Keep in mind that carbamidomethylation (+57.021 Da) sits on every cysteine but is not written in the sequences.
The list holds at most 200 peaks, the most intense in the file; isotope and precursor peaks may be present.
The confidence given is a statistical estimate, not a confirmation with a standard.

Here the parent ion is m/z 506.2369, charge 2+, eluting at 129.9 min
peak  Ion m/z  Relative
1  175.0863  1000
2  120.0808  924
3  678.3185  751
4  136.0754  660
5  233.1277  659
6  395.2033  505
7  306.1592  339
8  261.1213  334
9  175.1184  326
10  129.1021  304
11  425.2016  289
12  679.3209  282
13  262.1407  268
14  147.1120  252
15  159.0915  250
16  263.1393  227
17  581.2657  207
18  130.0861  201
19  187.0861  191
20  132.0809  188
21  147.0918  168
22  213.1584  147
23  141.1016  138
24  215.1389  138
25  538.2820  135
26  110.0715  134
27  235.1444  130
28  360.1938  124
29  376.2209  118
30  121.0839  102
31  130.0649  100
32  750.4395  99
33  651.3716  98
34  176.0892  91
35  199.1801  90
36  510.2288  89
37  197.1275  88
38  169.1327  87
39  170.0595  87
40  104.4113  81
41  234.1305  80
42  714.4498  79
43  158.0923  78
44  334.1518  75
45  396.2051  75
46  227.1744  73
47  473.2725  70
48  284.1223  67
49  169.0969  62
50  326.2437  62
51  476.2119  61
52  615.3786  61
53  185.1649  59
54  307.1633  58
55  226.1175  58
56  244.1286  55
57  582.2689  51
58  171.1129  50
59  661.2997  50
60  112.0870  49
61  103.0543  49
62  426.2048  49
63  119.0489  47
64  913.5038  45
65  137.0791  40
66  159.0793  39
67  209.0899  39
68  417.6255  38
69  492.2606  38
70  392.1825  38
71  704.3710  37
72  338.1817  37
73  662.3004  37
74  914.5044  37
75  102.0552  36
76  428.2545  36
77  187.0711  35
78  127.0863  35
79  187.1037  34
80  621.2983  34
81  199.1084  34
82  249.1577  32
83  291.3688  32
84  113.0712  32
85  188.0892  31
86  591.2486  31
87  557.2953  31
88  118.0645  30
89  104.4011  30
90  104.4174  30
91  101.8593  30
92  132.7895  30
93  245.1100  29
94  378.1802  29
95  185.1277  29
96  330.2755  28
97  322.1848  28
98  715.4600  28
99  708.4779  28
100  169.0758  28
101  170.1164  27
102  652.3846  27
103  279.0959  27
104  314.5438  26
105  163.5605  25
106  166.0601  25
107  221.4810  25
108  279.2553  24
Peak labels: y1 +R = 175.1184, y2 +Y = 338.1817, y3 +G = 395.2033, y4 +D = 510.2288, y5 +A = 581.2657, y6 +P = 678.3185, b2 +FW = 334.1518, y1-NH3 = 158.0923, y3-NH3 = 378.1802, a2 = 306.1592, internal PAD = 284.1223, imm R-NH3 = 112.0870, imm F = 120.0808, imm Y = 136.0754, imm W = 159.0915, imm F 13C = 121.0839, imm Y 13C = 137.0791, a2 13C = 307.1633, y3 13C = 396.2051, y5 13C = 582.2689, y6 13C = 679.3209
Assignment: FWPADGYR
Reliability: very strong, 99%
Modified residues: none | Molecular formula: C49H62N12O12 | Mass error: -1.7 ppm | Order taken from the database: F1-W2

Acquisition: Material from Bordetella bronchiseptica was analysed. Conditions of this sample: material: cells; medium: Stainer-Scholte medium. Digestion enzyme: trypsin. Instrument: Q Exactive.